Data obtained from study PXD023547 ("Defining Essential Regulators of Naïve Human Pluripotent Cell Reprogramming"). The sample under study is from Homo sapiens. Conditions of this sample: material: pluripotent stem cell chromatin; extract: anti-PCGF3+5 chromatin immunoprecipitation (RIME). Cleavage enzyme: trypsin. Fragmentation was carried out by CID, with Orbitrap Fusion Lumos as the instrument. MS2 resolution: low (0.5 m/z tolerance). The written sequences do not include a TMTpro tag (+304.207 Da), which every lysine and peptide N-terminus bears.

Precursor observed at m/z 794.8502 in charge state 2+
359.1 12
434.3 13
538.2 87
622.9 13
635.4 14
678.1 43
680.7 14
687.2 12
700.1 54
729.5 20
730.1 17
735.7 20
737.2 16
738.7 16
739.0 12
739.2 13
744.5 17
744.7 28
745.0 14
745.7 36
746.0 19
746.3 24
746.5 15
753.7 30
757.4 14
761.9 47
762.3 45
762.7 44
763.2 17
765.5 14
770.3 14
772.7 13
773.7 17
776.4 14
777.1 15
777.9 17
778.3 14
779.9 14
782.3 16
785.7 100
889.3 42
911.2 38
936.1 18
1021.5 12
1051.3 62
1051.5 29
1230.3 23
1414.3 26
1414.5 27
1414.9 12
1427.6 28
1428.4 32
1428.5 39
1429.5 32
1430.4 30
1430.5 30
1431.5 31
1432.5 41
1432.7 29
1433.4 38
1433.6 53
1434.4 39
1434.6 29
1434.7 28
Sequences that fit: {"EEDEEDAYER": "98%"}
Formula: C59[13C]7H98N14[15N]2O29
Mass error: -0.2 ppm
Bond coverage: 4 of 9
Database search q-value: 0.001
From protein: RNA-binding protein 25 (RBM25, P49756)
Residues: 434-443
Species: Homo sapiens
Assigned peaks: y4 at 538.2, b3 at 678.1, y6 at 782.3, prec-H2O++ at 785.7, y7 at 911.2, b6 at 1051.3, b9 at 1414.5